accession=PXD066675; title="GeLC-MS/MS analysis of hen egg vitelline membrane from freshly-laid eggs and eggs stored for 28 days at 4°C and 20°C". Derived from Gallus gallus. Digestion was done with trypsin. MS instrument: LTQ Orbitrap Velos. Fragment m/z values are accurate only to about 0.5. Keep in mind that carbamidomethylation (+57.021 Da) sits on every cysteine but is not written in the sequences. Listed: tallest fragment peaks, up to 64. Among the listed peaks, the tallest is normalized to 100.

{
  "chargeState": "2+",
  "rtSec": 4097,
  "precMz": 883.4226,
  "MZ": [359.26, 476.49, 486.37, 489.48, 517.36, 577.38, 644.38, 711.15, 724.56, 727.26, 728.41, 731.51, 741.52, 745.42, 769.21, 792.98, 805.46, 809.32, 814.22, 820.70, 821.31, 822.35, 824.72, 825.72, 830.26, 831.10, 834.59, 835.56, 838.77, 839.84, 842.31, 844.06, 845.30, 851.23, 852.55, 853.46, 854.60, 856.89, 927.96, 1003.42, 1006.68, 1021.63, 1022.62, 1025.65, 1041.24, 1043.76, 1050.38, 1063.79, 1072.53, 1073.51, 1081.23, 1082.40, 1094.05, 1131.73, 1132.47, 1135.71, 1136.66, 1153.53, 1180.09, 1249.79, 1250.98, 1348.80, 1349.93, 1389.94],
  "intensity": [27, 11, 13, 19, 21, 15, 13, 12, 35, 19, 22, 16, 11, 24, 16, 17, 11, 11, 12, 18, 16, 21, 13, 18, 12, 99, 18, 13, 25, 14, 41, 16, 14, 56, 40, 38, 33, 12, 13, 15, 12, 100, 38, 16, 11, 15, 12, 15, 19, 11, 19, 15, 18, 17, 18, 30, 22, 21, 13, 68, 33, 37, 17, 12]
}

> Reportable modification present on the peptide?
No, none to report.

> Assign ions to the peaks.
1021.63: y9, 1249.79: y11, 1022.62: y9 M+1, 1348.80: y12, 724.56: y6, 1250.98: y11 M+1, 1135.71: y10, 359.26: y3-H2O, 745.42: b7, 728.41: b7-NH3, 1136.66: y10 M+1, 517.36: b5, 1349.93: y12 M+1, 731.51: y13(2+), 577.38: y5, 476.49: y4

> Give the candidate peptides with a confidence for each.
SGCIVNNPAEFTVETK 99%

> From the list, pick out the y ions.
y4, y5, y6, y9, y10, y11, y12 and y13.

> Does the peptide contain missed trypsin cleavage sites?
No missed sites.

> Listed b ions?
b5 and b7.